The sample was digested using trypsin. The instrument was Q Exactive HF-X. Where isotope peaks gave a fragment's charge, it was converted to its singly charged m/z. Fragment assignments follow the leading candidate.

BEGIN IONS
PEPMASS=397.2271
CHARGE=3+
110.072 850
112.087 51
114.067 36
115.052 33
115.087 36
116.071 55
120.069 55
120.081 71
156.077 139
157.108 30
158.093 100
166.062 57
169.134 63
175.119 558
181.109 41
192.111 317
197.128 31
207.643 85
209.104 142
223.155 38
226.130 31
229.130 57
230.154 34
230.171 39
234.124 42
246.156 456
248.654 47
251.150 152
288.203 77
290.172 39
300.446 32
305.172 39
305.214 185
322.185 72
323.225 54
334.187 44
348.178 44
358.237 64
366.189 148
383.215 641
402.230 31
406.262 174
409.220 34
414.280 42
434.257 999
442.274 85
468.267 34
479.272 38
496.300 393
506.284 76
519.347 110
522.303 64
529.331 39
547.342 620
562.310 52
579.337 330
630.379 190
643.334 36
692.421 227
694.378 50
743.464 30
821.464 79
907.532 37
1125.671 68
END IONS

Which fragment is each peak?
175.119  y1
246.156  y2
383.215  y3
192.111  y3(2+)
496.300  y4
248.654  y4(2+)
643.334  y5
434.257  b1
547.342  b2
694.378  b3
157.108  y1-H2O
158.093  y1-NH3
229.130  y2-NH3
366.189  y3-NH3
479.272  y4-NH3
579.337  y5-CH4SO
692.421  y6-CH4SO
529.331  b2-H2O
630.379  b3-CH4SO
743.464  b4-CH4SO
406.262  a1
519.347  a2
181.109  internal HA-CO
209.104  internal HA
223.155  internal LH-CO
251.150  internal LH
322.185  internal LHA
110.072  immonium H
112.087  immonium R-NH3
305.214  intact tag

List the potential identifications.
(+304.21)-ELM(+15.99)LHAR (99%)

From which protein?
All-trans retinoic acid-induced differentiation factor (ATRAID, Q6UW56), residues 57 to 63.

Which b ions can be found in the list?
b1, b2 and b3.

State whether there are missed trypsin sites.
No.

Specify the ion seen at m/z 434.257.
It is b1 at m/z 434.257: the first residue (E), charge 1+.